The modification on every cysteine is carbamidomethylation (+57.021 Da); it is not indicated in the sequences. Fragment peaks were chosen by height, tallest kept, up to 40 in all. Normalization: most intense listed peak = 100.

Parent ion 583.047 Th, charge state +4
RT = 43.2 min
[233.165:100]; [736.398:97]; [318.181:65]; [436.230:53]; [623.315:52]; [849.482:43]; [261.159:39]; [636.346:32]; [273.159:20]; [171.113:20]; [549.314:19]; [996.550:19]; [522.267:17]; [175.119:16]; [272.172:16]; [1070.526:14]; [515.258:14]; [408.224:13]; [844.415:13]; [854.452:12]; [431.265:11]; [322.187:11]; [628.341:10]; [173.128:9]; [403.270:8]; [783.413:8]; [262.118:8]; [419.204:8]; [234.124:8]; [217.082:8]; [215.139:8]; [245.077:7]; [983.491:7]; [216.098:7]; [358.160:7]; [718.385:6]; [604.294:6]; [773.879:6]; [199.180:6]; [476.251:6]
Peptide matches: {"FLEDVKNLYHSEAFSINFR": "99%"}
PTMs: none; Formula: C108H157N27O31; Calculated monoisotopic mass: 2328.1539 Da; Backbone bonds with an ion: 11 of 18; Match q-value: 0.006; Protein: Alpha-1-antiproteinase (SERPINA1, P34955); Position in protein: 152-170; Organism: Bos taurus; Precursor neutral mass: 2328.159 Da
Assignments:
[233.165:100] [a2]; [736.398:97] [?]; [318.181:65] [?]; [436.230:53] [y3]; [623.315:52] [?]; [849.482:43] [?]; [261.159:39] [b2]; [636.346:32] [y5]; [273.159:20] [?]; [171.113:20] [?]; [549.314:19] [y4]; [996.550:19] [?]; [522.267:17] [?]; [175.119:16] [y1]; [272.172:16] [?]; [1070.526:14] [y9]; [515.258:14] [?]; [408.224:13] [?]; [844.415:13] [?]; [854.452:12] [y7]; [431.265:11] [?]; [322.187:11] [y2]; [628.341:10] [?]; [173.128:9] [?]; [403.270:8] [?]; [783.413:8] [y6]; [262.118:8] [internal NF]; [419.204:8] [y3-NH3]; [234.124:8] [internal NF-CO]; [217.082:8] [internal SE]; [215.139:8] [?]; [245.077:7] [internal ED]; [983.491:7] [y8]; [216.098:7] [?]; [358.160:7] [internal LED]; [718.385:6] [?]; [604.294:6] [b5]; [773.879:6] [b13++]; [199.180:6] [?]; [476.251:6] [?]

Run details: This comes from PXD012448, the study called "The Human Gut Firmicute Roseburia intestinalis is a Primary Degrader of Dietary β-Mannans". Sample species: Roseburia intestinalis L1-82. Sample conditions: strain: L1-82; genome: PRJNA30005; medium: YCFA with 0.5% acetylated galactoglucomannan; time: mid-exponential phase. Digested with trypsin. Mass spectrometer: Q Exactive. Fragmentation method: HCD.